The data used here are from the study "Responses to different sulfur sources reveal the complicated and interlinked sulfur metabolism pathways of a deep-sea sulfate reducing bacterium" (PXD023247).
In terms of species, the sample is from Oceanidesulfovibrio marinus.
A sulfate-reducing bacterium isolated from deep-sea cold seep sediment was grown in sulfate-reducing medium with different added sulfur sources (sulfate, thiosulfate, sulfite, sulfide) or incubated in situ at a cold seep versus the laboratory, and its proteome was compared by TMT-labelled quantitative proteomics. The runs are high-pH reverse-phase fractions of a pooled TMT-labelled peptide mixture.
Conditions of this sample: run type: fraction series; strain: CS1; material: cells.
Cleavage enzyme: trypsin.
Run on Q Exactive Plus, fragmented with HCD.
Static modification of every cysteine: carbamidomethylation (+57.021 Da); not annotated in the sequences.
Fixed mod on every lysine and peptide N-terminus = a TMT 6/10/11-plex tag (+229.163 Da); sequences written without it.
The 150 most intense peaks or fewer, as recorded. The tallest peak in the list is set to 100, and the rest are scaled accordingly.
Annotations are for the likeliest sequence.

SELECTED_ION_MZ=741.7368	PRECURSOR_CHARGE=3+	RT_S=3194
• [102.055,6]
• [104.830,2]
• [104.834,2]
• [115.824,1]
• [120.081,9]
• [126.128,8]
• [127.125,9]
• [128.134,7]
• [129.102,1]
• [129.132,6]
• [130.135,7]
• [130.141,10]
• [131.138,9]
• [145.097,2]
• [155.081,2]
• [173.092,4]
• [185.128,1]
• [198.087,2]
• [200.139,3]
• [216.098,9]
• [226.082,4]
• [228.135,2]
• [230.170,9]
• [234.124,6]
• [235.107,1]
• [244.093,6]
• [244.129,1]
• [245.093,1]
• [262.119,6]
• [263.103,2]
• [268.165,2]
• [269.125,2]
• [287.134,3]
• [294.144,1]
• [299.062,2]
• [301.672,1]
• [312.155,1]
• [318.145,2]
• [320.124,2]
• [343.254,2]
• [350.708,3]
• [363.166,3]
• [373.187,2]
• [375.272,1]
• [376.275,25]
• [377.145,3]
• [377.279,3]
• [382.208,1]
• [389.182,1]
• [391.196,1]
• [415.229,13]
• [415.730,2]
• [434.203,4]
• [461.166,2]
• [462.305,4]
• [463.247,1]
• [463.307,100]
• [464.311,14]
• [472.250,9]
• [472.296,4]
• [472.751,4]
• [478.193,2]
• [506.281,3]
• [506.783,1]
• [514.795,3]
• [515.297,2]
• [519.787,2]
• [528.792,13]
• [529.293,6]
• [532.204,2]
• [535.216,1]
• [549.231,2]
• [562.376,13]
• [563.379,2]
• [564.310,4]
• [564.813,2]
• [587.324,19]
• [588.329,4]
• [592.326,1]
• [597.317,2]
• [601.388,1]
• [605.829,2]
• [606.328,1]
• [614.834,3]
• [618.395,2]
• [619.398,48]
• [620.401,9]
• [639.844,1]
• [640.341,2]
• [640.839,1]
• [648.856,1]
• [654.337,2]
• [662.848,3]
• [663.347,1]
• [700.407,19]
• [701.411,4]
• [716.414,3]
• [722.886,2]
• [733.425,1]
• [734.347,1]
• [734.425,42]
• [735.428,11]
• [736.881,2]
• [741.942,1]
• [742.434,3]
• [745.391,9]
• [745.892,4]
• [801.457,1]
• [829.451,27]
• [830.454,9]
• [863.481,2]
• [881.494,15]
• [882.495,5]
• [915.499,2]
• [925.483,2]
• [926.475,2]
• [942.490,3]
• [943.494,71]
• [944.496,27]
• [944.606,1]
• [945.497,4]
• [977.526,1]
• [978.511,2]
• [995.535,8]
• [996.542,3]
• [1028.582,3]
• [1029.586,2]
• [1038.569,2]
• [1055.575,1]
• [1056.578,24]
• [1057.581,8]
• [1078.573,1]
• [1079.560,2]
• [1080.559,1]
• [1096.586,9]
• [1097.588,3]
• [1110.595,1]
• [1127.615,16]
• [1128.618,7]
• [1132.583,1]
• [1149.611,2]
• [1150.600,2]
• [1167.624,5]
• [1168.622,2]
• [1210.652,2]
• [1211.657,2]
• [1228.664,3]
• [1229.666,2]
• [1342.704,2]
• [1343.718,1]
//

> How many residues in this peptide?
16 residues in total.

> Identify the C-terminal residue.
Lysine, written K.

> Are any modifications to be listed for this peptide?
Negative.

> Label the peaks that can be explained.
| m/z | ion |
|---|---|
| 376.275 | y1 +K |
| 463.307 | y2 +S |
| 562.376 | y3 +V |
| 619.398 | y4 +G |
| 734.425 | y5 +D |
| 881.494 | y6 +F |
| 995.535 | y7 +N |
| 1096.586 | y8 +T |
| 1167.624 | y9 +A |
| 343.254 | b1 +L |
| 472.296 | b2 +E |
| 587.324 | b3 +D |
| 700.407 | b4 +L |
| 829.451 | b5 +E |
| 943.494 | b6 +N |
| 1056.578 | b7 +I |
| 1127.615 | b8 +A |
| 1228.664 | b9 +T |
| 1342.704 | b10 +N |
| 601.388 | y4-H2O |
| 716.414 | y5-H2O |
| 863.481 | y6-H2O |
| 977.526 | y7-H2O |
| 978.511 | y7-NH3 |
| 1078.573 | y8-H2O |
| 1079.560 | y8-NH3 |
| 1149.611 | y9-H2O |
| 1150.600 | y9-NH3 |
| 925.483 | b6-H2O |
| 926.475 | b6-NH3 |
| 1038.569 | b7-H2O |
| 1110.595 | b8-NH3 |
| 1210.652 | b9-H2O |
| 801.457 | a5 |
| 915.499 | a6 |
| 1028.582 | a7 |
| 145.097 | internal-AT-CO |
| 155.081 | internal-AT-H2O |
| 173.092 | internal-AT |
| 185.128 | internal-IA |
| 198.087 | internal-TN-H2O |
| 200.139 | internal-NI-CO |
| 216.098 | internal-TN |
| 226.082 | internal-EN-H2O |
| 228.135 | internal-NI |
| 234.124 | internal-NF-CO |
| 235.107 | internal-FD-CO |
| 244.093 | internal-EN |
| 244.129 | internal-GVS |
| 262.119 | internal-NF |
| 263.103 | internal-FD |
| 269.125 | internal-ATN-H2O |
| 287.134 | internal-ATN |
| 320.124 | internal-FDG |
| 363.166 | internal-TNF |
| 377.145 | internal-NFD |
| 434.203 | internal-ATNF |
| 478.193 | internal-TNFD |
| 102.055 | imm(E) |
| 120.081 | imm(F) |
| 230.170 | cleaved tag |
| 126.128 | reporter ion |
| 127.125 | reporter ion |
| 128.134 | reporter ion |
| 129.132 | reporter ion |
| 130.135 | reporter ion |
| 130.141 | reporter ion |
| 131.138 | reporter ion |
| 245.093 | internal-EN 13C |
| 377.279 | y1 13C |
| 464.311 | y2 13C |
| 563.379 | y3 13C |
| 588.329 | b3 13C |
| 620.401 | y4 13C |
| 701.411 | b4 13C |
| 735.428 | y5 13C |
| 830.454 | b5 13C |
| 882.495 | y6 13C |
| 944.496 | b6 13C |
| 945.497 | b6 13C2 |
| 996.542 | y7 13C |
| 1029.586 | a7 13C |
| 1057.581 | b7 13C |
| 1080.559 | y8-NH3 13C |
| 1097.588 | y8 13C |
| 1128.618 | b8 13C |
| 1168.622 | y9 13C |
| 1211.657 | b9-H2O 13C |
| 1229.666 | b9 13C |
| 1343.718 | b10 13C |

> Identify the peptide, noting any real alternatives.
LEDLENIATNFDGVSK
Probability: 0.99
Other possibilities: n/a

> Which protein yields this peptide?
Ribonuclease Y (rny, A0A6P1ZJR1), residues 445 to 460.

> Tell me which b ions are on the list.
b1, b2, b3, b4, b5, b6, b7, b8, b9 and b10.